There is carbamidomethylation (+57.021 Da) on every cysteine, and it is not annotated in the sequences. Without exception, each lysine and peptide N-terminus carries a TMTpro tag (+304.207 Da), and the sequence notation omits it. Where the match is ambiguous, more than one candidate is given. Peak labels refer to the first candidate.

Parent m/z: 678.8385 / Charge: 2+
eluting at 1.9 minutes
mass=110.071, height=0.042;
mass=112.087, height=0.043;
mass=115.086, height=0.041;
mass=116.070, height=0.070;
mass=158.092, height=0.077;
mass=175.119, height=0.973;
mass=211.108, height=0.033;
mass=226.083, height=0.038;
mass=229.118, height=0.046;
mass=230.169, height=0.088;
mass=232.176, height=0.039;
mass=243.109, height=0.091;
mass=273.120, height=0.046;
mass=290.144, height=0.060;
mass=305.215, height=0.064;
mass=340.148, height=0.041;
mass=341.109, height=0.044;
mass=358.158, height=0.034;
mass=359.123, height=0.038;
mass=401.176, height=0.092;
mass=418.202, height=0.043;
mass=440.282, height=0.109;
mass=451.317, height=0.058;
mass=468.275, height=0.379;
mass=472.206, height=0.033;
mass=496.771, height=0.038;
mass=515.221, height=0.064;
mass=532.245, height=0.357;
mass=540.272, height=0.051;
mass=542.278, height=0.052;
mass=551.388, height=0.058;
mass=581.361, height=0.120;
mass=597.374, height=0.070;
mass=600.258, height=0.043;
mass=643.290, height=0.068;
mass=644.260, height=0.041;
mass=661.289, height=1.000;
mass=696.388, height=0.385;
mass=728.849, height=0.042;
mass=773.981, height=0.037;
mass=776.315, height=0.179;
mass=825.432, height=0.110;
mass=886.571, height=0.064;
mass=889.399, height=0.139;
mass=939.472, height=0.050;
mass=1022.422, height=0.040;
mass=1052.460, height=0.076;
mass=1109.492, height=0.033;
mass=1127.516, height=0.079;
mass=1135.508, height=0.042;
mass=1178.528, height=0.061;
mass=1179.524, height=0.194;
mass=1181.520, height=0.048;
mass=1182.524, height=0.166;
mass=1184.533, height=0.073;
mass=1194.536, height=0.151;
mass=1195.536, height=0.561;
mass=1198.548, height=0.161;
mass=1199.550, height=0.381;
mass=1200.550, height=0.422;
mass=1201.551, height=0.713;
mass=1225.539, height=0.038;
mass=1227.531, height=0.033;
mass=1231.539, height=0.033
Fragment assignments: y1 at 175.119; y2 at 290.144; y3 at 418.202; y4 at 532.245; y5 at 661.289; y6 at 776.315; y7 at 889.399; b1 at 468.275; b2 at 581.361; b3 at 696.388; b4 at 825.432; b5 at 939.472; y1-NH3 at 158.092; y2-NH3 at 273.120; y3-NH3 at 401.176; y4-NH3 at 515.221; y5-NH3 at 644.260; a1 at 440.282; ID internal at 229.118; NQ internal at 243.109; IDE-H2O internal at 340.148; IDE internal at 358.158; IDEN internal at 472.206; imm R-NH3 at 112.087; intact tag at 305.215
Candidates, best first:
1) YIDENQDR | 99%
Mods: only the fixed ones | Backbone bonds with an ion: 7 of 7 | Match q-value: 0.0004 | Protein match: Cytosolic non-specific dipeptidase (CNDP2, Q96KP4) | Organism: Homo sapiens | Neutral mass: 1355.662 Da | Order not fixed by the main ion series: none

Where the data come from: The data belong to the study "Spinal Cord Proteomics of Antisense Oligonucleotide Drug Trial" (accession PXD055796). The biological source of the sample is Homo sapiens. The sample: run type: fraction series; material: spinal cord tissue; extract: high-pH reversed-phase peptide fraction; fraction: 28. Protease used: trypsin. Setup: Orbitrap Astral, HCD.